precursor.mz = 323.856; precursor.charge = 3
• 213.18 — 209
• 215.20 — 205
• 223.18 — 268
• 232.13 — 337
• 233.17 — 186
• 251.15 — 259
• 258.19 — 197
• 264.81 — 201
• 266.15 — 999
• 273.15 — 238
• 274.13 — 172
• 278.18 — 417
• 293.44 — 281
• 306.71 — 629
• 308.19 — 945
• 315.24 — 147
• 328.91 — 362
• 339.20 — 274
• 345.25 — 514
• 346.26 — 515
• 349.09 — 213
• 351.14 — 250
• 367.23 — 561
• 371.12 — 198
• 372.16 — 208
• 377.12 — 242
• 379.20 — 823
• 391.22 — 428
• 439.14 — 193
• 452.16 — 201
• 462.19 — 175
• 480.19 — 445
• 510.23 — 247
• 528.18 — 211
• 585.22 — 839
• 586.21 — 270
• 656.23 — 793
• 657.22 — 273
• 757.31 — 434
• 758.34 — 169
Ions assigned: 278.18 (y2 +MK); 391.22 (y3 +I); 528.18 (y4 +H); 264.81 (y4²⁺); 585.22 (y5 +G); 656.23 (y6 +A); 328.91 (y6²⁺); 757.31 (y7 +T); 379.20 (y7²⁺); 586.21 (y5 M+1); 657.22 (y6 M+1); 758.34 (y7 M+1)
Interpretation: VLTAGHIMK (prob. 99%)
Mods: none; Chemical formula: C43H76N12O11S; Calculated mass: 968.5477 Da; Share of listed intensity explained: 36%; Bonds covered: 6 of 8; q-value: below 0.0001; From protein: Glycine betaine transport ATP-binding protein OpuAA (opuAA, P46920); Taxon: Bacillus subtilis

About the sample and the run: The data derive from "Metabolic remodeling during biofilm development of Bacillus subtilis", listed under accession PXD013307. Sample origin: Bacillus subtilis subsp. subtilis NCIB 3610 = ATCC 6051 = DSM 10. Conditions of this sample: strain: NCIB 3610; material: pellicle biofilm cells; time: 28 h. Digestion protease: trypsin. Fragmentation: HCD. Expect fragment mass errors of up to 0.5 m/z.